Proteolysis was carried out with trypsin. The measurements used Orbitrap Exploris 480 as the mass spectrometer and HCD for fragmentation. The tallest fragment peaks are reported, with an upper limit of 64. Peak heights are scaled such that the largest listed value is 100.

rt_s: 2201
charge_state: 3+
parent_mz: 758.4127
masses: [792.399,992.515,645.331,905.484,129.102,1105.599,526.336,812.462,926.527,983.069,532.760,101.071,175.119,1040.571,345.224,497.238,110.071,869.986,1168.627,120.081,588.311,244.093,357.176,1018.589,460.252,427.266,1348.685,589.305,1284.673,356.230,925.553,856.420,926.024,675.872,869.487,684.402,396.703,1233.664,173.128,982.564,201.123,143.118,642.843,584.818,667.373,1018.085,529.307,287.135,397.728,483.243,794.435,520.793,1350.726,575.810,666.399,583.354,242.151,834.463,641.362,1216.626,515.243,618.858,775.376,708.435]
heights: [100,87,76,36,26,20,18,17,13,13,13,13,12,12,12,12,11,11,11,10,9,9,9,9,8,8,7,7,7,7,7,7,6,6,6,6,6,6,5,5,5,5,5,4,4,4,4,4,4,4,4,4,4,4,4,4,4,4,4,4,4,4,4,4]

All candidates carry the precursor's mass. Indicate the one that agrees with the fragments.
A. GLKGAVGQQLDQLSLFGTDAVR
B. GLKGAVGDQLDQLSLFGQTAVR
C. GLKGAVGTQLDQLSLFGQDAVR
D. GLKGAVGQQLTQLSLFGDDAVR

The answer is C. Per candidate, the matched b and y ions number 7 for A, 6 for B, 24 for C and 7 for D.

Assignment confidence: 0.99
Ion assignments: 792.40 (y7), 992.52 (y9), 645.33 (y6), 905.48 (y8), 1105.60 (y10), 526.34 (b6), 812.46 (b9), 101.07 (immonium Q), 175.12 (y1), 1040.57 (b11), 345.22 (y3), 1168.63 (b12), 120.08 (immonium F), 588.31 (y5), 244.09 (internal DQ), 357.18 (internal QLD), 460.25 (y4), 427.27 (b5), 1348.69 (y12), 356.23 (b4), 925.55 (b10), 675.87 (b14-H2O²⁺), 684.40 (b8), 396.70 (y7²⁺), 1233.66 (y11), 173.13 (internal LS-CO), 201.12 (internal LS), 143.12 (a2), 584.82 (b12²⁺), 667.37 (b8-NH3), 287.14 (internal GTQ), 397.73 (b9-H2O²⁺), 520.79 (b11²⁺), 1350.73 (b14-H2O), 575.81 (b12-H2O²⁺), 666.40 (b8-H2O), 583.35 (b7), 242.15 (internal QL), 834.46 (b17-H2O²⁺), 641.36 (b13²⁺), 1216.63 (y11-NH3), 775.38 (y7-NH3)